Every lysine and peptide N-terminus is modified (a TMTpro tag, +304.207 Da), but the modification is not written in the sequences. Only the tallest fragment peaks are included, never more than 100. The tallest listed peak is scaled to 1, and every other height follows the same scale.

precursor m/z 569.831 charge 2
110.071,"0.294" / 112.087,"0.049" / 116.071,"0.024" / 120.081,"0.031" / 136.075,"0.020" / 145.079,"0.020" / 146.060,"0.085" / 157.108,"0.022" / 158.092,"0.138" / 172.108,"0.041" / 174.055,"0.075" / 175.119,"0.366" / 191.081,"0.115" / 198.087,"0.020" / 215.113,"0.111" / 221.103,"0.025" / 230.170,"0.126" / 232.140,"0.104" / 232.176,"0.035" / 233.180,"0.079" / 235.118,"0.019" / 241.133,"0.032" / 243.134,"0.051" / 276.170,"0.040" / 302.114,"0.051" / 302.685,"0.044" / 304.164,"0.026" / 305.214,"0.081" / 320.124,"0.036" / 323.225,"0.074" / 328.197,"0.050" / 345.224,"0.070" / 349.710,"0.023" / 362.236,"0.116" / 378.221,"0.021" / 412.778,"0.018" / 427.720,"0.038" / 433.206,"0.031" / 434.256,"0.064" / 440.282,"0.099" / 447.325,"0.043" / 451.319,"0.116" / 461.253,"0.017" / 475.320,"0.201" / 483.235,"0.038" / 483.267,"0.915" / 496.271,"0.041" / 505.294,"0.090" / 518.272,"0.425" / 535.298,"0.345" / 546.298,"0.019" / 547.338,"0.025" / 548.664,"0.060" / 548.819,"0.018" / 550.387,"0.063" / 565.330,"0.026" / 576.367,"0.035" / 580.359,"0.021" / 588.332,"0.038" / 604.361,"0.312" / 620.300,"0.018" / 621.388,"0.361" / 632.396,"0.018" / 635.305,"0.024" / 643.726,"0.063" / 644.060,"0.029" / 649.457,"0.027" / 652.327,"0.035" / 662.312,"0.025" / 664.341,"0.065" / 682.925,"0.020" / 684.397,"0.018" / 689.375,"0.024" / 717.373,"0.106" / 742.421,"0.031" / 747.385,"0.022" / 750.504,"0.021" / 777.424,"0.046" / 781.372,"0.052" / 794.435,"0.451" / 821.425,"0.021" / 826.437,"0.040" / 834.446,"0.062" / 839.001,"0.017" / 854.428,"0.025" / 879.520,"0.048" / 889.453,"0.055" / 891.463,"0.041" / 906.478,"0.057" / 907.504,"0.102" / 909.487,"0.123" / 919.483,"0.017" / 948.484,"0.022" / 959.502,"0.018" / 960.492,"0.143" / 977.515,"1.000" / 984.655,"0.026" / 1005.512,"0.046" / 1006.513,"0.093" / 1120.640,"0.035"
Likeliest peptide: GLEW(kyn)IGR (confidence 0.90)
Modified residues: oxidation to kynurenine on W4
Monoisotopic mass: 1137.6467 Da
Intensity explained: 34%
Bonds covered: 6 of 6
Fragment ions:
794.435 → b4
518.272 → y4-NH3
175.119 → y1
535.298 → y4
604.361 → b3
475.320 → b2
158.092 → y1-NH3
362.236 → b1
215.113 → y2-NH3
232.140 → y2
305.214 → tag ion
345.224 → y3
664.341 → y5
328.197 → y3-NH3
112.087 → imm(R-NH3)
777.424 → y6
447.325 → a2
576.367 → a3
433.206 → LEW(kyn) internal
157.108 → y1-H2O

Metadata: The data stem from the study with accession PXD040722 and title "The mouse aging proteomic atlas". Biological source: Mus musculus. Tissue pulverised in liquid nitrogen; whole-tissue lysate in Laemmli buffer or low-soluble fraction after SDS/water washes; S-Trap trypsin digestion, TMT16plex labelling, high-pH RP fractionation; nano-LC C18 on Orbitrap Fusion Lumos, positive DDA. Conditions of this sample: strain: C57BL/6J; genotype: wild type; mixed in run: ages 6, 15, 24 and 30 months. The protease used was trypsin. The data come from Orbitrap Fusion Lumos.